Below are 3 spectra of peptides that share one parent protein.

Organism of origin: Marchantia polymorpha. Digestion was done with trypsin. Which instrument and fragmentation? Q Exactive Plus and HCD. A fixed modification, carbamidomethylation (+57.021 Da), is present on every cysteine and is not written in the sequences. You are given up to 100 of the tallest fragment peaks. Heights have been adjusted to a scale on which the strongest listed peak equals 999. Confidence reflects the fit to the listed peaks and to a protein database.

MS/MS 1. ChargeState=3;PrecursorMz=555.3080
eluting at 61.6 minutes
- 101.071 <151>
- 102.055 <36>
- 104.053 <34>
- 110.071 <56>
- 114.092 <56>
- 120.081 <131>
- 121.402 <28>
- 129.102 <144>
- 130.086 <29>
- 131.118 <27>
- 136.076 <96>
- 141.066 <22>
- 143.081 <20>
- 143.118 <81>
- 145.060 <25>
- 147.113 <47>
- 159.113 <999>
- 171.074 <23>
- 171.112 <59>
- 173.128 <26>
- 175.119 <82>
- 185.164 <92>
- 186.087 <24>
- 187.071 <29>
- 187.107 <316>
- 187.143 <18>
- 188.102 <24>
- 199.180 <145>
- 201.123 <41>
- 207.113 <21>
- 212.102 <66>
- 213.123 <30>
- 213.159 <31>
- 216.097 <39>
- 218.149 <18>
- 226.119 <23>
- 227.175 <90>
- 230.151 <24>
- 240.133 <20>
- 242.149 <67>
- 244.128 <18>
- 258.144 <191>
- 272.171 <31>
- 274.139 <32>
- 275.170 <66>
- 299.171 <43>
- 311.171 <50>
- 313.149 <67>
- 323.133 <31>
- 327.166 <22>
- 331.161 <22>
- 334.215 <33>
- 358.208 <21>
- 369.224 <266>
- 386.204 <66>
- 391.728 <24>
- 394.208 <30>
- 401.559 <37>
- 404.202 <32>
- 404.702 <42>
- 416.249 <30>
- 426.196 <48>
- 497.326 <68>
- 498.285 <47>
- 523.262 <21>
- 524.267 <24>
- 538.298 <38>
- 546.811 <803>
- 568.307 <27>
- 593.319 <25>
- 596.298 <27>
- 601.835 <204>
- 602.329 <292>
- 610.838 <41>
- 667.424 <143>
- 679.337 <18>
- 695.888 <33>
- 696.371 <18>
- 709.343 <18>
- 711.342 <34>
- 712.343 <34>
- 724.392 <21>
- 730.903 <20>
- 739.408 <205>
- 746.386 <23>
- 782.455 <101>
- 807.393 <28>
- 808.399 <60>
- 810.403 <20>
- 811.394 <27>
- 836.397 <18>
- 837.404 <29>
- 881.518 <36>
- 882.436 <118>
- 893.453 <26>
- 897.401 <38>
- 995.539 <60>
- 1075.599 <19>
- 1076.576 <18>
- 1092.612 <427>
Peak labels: a2 (159.113) | y10++ (546.811) | y10 (1092.612) | b2 (187.107) | y11-NH3++ (602.329) | y3 (369.224) | y14++ (739.408) | y11-H2O++ (601.835) | int SGL (258.144) | immonium Q (101.071) | y6 (667.424) | y7 (782.455) | y1 (175.119) | int GL-CO (143.118) | int LQ (242.149) | b4-H2O (313.149) | int PN (212.102) | int SGLQ (386.204) | int GL (171.112) | int PNV (311.171) | int PNVD (426.196) | y9++ (498.285) | int GLQ (299.171) | y11++ (610.838) | y10-NH3++ (538.298) | y8 (881.518) | y6++ (334.215) | y13++ (695.888) | b3 (274.139) | y2 (272.171) | int PNVDGI (596.298) | int SG (145.060) | y7++ (391.728) | int QP (226.119) | b4 (331.161) | int SGL-H2O (240.133) | int VSG (244.128)
Possible identities:
* SVSGLQPNVDGIKPPR 0.99

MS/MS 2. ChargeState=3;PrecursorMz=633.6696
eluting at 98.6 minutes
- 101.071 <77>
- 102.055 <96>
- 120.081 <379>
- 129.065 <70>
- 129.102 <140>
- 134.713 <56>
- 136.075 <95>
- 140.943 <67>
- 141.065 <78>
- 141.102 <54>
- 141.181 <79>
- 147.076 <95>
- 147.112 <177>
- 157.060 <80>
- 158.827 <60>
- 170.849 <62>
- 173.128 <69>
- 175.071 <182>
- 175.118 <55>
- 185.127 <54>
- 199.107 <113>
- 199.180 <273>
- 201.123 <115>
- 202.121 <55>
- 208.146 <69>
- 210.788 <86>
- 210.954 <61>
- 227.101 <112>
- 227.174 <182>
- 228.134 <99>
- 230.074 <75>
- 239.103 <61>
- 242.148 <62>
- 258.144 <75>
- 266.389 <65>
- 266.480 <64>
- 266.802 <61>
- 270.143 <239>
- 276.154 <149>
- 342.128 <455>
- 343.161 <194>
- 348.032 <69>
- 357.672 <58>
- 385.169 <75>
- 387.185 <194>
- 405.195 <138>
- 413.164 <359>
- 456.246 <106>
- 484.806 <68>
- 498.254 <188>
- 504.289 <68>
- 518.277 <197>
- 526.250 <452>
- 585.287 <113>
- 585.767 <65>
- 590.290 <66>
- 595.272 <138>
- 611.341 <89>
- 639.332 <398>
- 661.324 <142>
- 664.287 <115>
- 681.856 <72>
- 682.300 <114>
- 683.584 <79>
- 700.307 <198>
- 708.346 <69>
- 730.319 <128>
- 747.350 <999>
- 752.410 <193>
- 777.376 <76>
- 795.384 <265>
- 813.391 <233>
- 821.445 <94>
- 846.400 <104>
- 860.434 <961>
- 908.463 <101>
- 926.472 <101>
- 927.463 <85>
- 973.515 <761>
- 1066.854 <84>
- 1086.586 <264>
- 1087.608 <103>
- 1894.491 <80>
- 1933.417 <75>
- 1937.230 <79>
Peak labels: y6 (747.350) | y7 (860.434) | y8 (973.515) | int PED (342.128) | int PEDAL (526.250) | int PEDALI (639.332) | int PEDA (413.164) | int LI-CO (199.180) | b8-H2O (795.384) | y9 (1086.586) | b3-H2O (270.143) | b8 (813.391) | b7 (700.307) | y4 (518.277) | int LND (343.161) | y3-H2O (387.185) | int LI (227.174) | b2 (175.071) | y1 (147.112) | y2 (276.154) | y1-H2O (129.102) | y3 (405.195) | y6-NH3 (730.319) | int SL (201.123) | b7-H2O (682.300) | int PE-CO (199.107) | int PE (227.101) | int ILND (456.246) | b9-H2O (908.463) | b9 (926.472) | int LN (228.134) | immonium E (102.055) | a2 (147.076) | b2-H2O (157.060) | int ND (230.074) | y2-H2O (258.144) | int SL-CO (173.128) | int AL (185.127)
Possible identities:
* SSLPEDALIILNDIEEK 0.99

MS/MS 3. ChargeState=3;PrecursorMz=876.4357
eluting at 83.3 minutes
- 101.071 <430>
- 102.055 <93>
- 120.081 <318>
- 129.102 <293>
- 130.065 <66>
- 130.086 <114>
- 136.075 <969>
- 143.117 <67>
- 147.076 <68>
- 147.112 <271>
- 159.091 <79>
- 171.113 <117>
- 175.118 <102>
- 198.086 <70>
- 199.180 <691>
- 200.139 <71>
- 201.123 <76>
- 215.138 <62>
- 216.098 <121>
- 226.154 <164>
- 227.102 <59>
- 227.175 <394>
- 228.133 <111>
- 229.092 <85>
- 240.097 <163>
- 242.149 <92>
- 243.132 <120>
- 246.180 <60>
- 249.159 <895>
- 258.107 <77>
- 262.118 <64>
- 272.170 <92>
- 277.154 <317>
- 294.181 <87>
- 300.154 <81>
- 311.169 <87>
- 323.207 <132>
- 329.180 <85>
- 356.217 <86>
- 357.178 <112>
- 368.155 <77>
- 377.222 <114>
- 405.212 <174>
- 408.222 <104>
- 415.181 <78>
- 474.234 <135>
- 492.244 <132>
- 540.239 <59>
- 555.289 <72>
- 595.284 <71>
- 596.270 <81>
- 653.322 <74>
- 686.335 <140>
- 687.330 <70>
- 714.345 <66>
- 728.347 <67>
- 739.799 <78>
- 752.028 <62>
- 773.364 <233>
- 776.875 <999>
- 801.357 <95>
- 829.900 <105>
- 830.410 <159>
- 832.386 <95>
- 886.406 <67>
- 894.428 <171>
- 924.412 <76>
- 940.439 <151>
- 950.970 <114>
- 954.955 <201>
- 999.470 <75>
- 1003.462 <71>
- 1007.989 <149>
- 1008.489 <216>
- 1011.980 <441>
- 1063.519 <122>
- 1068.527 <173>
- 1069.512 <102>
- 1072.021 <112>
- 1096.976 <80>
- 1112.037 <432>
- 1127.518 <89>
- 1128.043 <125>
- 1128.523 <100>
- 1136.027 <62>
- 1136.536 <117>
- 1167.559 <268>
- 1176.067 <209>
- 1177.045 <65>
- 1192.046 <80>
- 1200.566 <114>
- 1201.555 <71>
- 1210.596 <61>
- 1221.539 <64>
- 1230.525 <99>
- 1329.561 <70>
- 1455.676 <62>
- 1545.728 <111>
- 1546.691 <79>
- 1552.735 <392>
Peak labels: y14++ (776.875) | immonium Y (136.075) | a2 (249.159) | y19++ (1011.980) | y21++ (1112.037) | immonium Q (101.071) | y14 (1552.735) | immonium F (120.081) | b2 (277.154) | y1-H2O (129.102) | y1 (147.112) | b22++ (1167.559) | y22++ (1176.067) | y18++ (954.955) | b3 (405.212) | y20++ (1068.527) | int PK (226.154) | y6 (686.335) | b4-H2O (474.234) | int PPK (323.207) | b4 (492.244) | int QS (216.098) | int LE (243.132) | int GL (171.113) | a3 (377.222) | y1-NH3 (130.086) | int GGLE (357.178) | int IN (228.133) | y4 (408.222) | y15-H2O++ (832.386) | y7 (801.357) | immonium E (102.055) | int LQ (242.149) | int LQS-H2O (311.169) | y2 (294.181) | int LQS (329.180) | int NGG (229.092) | int GLE (300.154) | int SI (201.123) | int PPKSEN (653.322) | y5 (555.289) | int IN-CO (200.139) | y19-NH3++ (1003.462) | int QS-H2O (198.086) | int GL-CO (143.117) | y13++ (728.347) | int FGG (262.118) | y13 (1455.676) | int LE-CO (215.138) | int EP (227.102)
Possible identities:
* YLQSINGGLEPPKSENVDMFGGFK 0.99

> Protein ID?
Rhodanese domain-containing protein (AXG93_4295s1340, A0A176WAV0).

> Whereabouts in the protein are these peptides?
YLQSINGGLEPPKSENVDMFGGFK (150-173), SVSGLQPNVDGIKPPR (593-608), SSLPEDALIILNDIEEK (660-676).

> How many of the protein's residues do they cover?
57 of 1037 residues, which is 5%.